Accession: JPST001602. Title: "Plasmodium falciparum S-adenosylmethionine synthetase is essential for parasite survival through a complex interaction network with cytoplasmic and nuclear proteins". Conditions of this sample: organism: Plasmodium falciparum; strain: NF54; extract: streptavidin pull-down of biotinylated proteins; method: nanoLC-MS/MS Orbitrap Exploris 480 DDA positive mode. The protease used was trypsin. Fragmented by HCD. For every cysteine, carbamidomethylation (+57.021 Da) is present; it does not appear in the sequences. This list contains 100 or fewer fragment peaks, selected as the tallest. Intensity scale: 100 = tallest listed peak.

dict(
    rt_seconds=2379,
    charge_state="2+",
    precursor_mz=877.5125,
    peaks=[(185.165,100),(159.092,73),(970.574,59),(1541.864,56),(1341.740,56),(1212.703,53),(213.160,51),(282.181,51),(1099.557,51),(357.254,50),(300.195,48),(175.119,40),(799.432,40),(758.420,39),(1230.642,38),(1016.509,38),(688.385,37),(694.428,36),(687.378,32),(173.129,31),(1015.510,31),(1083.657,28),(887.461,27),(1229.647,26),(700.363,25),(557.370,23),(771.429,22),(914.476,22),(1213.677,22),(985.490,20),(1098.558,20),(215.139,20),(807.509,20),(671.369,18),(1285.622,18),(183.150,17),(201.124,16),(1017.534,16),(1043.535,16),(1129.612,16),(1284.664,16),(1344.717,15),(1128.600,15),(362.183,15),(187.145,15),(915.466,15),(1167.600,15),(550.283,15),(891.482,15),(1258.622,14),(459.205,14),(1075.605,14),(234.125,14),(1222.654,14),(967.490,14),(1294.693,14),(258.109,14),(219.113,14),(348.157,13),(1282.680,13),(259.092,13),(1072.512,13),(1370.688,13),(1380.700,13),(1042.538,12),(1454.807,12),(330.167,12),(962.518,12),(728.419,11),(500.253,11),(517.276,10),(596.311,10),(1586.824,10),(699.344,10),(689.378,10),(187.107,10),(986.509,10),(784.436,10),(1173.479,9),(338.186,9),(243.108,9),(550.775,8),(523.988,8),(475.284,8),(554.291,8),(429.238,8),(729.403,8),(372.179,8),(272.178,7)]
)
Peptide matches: {"IVSIEEIYLHSLPIK": 0.99}
Modified residues: none | Error: +4.5 ppm | Matched intensity: 37%
Fragment annotation:
185.165	a2
213.160	b2
282.181	b3-H2O
300.195	b3
330.167	internal SIE
357.254	y3
372.179	internal IEE
429.238	internal VSIE
557.370	y5
671.369	b6
694.428	y6
771.429	y13²⁺
784.436	b7
807.509	y7
970.574	y8
1083.657	y9
1212.703	y10
1284.664	b11
1341.740	y11
1454.807	y12
1541.864	y13
Further peaks fit a co-eluting peptide: RVEESVVNQGWITLQEAGINLDR (3+, m/z 876.13): y1 175.119, y4 517.276, y6 687.378, b6 700.363, y7 758.420, b7 799.432, y8 887.461, b10 1098.558, y10 1128.600, y11 1229.647